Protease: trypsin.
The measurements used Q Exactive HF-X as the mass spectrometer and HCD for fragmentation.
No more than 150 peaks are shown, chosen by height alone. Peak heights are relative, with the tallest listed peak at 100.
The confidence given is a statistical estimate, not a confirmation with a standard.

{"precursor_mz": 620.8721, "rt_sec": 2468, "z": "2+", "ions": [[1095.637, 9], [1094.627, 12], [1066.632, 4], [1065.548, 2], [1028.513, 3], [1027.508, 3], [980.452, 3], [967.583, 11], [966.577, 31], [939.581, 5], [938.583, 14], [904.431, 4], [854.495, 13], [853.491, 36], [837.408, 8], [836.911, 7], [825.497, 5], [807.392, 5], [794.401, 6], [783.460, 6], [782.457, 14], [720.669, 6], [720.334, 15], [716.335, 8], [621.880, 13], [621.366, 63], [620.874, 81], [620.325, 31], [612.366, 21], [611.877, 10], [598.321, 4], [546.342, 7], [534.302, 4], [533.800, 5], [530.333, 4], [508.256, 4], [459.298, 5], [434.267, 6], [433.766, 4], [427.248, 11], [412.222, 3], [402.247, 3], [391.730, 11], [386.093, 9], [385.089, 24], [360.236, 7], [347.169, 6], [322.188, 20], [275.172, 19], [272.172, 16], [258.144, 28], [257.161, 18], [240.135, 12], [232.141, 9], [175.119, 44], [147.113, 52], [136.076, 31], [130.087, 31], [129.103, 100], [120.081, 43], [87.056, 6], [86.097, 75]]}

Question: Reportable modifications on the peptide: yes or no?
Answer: Negative.

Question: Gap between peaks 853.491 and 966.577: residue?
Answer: The separation is 113.086, consistent with leucine or isoleucine (L/I) at residue mass 113.084.

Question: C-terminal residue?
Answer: K, that is, lysine.

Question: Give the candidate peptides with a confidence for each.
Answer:
- QARELLAALQK: 0.99

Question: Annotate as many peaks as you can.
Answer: 86.097 imm. L/I | 129.103 y1-H2O | 130.087 y1-NH3 | 147.113 y1 | 257.161 y2-H2O | 258.144 y2-NH3 | 275.172 y2 | 391.730 b7 2+ | 427.248 b8 2+ | 434.267 y8-H2O 2+ | 459.298 y4 | 530.333 y5 | 611.877 precursor-H2O 2+ | 612.366 precursor-NH3 2+ | 620.874 precursor 2+ | 782.457 b7 | 783.460 b7 isotope | 825.497 a8 | 853.491 b8 | 854.495 b8 isotope | 938.583 a9 | 939.581 a9 isotope | 966.577 b9 | 967.583 b9 isotope | 1094.627 b10 | 1095.637 b10 isotope

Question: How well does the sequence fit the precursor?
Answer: Against the calculated m/z of 620.8722, the error is -0.2 ppm.

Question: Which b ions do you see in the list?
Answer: b7, b8, b9 and b10.

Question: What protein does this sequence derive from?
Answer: Calcium homeostasis endoplasmic reticulum protein (Cherp, Q8CGZ0), residues 229 to 239.

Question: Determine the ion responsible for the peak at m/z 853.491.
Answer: Peak m/z 853.491 -> b8: the first 8 residues (QARELLAA), charge 1+.